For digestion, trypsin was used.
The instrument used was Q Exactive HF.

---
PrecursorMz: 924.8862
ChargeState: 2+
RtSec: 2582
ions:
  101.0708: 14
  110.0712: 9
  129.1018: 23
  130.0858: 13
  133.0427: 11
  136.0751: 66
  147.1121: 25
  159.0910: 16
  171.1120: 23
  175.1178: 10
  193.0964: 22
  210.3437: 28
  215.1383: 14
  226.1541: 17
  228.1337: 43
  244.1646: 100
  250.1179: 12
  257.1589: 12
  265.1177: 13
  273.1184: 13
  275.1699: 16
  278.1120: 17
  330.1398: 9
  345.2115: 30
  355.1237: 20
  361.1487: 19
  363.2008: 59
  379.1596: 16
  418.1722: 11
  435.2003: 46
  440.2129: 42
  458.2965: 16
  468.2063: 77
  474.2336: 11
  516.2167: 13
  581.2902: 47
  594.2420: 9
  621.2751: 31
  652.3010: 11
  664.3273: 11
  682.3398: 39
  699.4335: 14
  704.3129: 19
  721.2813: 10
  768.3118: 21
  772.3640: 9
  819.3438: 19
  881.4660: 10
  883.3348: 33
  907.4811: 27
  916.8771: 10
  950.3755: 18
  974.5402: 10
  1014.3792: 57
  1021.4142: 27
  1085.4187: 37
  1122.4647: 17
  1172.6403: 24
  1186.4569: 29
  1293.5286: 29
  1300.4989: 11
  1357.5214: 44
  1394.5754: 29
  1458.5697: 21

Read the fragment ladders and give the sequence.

The precursor's neutral mass is 1847.758 Da, given m/z 924.8862 and charge 2+.

From the C-terminus, the y series, with water plus one proton (19.018) as its origin:
y1 147.1121: +128.0943 = K
y2 275.1699: +128.0578 = Q
y3 435.2003: +160.0304 = C(+57.02)
y4 621.2751: +186.0748 = W
y5 768.3118: +147.0367 = M(+15.99)
y6 883.3348: +115.0230 = D
y7 1014.3792: +131.0444 = M
y8 1085.4187: +71.0395 = A
y9 1186.4569: +101.0382 = T
y10 1300.4989: +114.0420 = N
y11 1357.5214: +57.0225 = G
y12 1458.5697: +101.0483 = T
From the final y ion to the whole peptide (MH+): 390.20 = a gap, left open

For the b series, read from the N-terminus and start from a proton (1.007):
b2 171.1120: +170.1047 = a gap that may be A + V, or G + L/I (this step gives no order)
b3 228.1337: +57.0217 = G

Across the two ladders, b 228.1337 to the complement of y 1458.5697: 163.07 = Y

The steps fix [170.1047 Da]GYTGNTAMDM[Oxidation]WC[Carbamidomethyl]QK, where a mass stands for residues that they leave open.

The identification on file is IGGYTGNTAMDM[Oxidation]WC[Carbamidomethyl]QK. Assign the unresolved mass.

The gap of 170.1047 is IG, calculated 170.106.
Total: 1847.764 Da calculated, 1847.758 Da from the precursor.

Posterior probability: 0.99
Explained peaks: 101.0708 immonium Q, 129.1018 y1-H2O+, 130.0858 y1-NH3+, 133.0427 immonium C(cam), 136.0751 immonium Y, 147.1121 y1+, 159.0910 immonium W, 171.1120 b2+, 228.1337 b3+, 257.1589 y2-H2O+, 273.1184 TGN internal, 275.1699 y2+, 278.1120 GGY internal, 379.1596 GGYT internal, 418.1722 y3-NH3+, 435.2003 y3+, 474.2336 b5-H2O+, 621.2751 y4+, 704.3129 y5-CH4SO+, 721.2813 y12-NH3++, 768.3118 y5+, 819.3438 y6-CH4SO+, 883.3348 y6+, 950.3755 y7-CH4SO+, 1014.3792 y7+, 1021.4142 y8-CH4SO+, 1085.4187 y8+, 1122.4647 y9-CH4SO+, 1186.4569 y9+, 1293.5286 y11-CH4SO+, 1300.4989 y10+, 1357.5214 y11+, 1394.5754 y12-CH4SO+, 1458.5697 y12+